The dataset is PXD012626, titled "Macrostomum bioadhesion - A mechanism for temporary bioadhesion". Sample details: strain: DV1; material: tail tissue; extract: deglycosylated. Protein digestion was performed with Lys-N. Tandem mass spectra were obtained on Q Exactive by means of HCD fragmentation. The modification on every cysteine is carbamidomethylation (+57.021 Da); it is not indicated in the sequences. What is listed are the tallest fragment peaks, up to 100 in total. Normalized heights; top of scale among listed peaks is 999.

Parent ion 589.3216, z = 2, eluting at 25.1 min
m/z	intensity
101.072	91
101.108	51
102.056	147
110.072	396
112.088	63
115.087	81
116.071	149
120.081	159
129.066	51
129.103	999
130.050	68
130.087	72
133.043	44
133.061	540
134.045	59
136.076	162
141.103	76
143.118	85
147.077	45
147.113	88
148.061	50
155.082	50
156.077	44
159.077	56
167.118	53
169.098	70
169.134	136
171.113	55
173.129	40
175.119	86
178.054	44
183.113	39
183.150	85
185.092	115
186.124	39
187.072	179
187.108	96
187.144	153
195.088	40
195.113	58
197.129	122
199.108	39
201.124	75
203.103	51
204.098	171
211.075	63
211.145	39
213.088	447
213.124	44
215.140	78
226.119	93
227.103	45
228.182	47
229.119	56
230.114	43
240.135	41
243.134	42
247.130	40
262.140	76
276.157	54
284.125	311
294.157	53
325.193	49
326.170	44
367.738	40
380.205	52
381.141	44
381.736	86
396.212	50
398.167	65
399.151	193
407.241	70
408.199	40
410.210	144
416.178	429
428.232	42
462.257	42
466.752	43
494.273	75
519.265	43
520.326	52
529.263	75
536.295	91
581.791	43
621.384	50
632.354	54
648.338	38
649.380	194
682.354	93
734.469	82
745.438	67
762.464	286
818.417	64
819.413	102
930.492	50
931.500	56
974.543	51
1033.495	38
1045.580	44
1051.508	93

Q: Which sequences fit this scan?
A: KNHGVILPDAN (near certain, 99%)

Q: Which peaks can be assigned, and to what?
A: y1 133.061; y4 416.178; imm. H 110.072; int(PDA) 284.125; b7 762.464; b6 649.380; y4-NH3 399.151; y2-NH3 187.072; y2 204.098; b2-NH3 226.119; b5 536.295; b7 2+ 381.736; a7 734.469; y5 529.263; int(HGVI) 407.241; b7-NH3 745.438; y4-H2O 398.167; b6-NH3 632.354; int(HGV) 294.157; b3 380.205; b9 974.543; a1 101.108; a6 621.384; b6 2+ 325.193; int(LPD) 326.170; b10 1045.580; b5-NH3 519.265; int(NHGV) 408.199